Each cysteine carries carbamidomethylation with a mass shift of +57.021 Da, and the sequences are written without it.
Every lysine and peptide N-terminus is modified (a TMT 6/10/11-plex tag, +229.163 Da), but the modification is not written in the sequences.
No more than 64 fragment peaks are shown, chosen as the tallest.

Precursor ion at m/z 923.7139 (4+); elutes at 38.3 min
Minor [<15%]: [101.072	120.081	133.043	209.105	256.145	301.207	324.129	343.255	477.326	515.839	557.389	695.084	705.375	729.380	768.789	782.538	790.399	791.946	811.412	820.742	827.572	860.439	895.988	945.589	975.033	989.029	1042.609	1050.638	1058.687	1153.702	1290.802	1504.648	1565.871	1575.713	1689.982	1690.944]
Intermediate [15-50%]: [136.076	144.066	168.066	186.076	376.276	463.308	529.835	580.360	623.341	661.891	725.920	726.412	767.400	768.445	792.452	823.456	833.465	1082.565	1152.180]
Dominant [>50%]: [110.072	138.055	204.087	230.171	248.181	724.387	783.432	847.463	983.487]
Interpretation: LLQVVYLHSNNITK plus an N-glycan near 1591 Da; its composition is open, taking the precursor as the M+1 isotope peak, good, 90%
Neutral mass: 3690.826 Da
Labelled peaks:
| m/z | ion |
|---|---|
| 376.276 | y1 |
| 477.326 | y2 |
| 343.255 | b1 |
| 782.538 | b5 |
| 945.589 | b6 |
| 1058.687 | b7 |
| 138.055 | HexNAc fragment |
| 144.066 | HexNAc fragment |
| 168.066 | HexNAc-2H2O |
| 186.076 | HexNAc-H2O |
| 204.087 | HexNAc |
| 768.445 | Y1+++ |
| 1050.638 | Y0++ |
| 1152.180 | Y1++ |
| 101.072 | imm. Q |
| 110.072 | imm. H |
| 136.076 | imm. Y |
| 230.171 | intact tag |

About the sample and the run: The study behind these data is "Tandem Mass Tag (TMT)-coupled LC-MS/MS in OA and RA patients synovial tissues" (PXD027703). The sample analysed here came from Homo sapiens. Sample conditions: run type: fraction series; material: synovial tissue; mixed groups: rheumatoid arthritis pools and osteoarthritis pools; extract: high pH reversed-phase peptide fraction. Enzyme: trypsin. Precursors were fragmented using HCD; instrument: Q Exactive.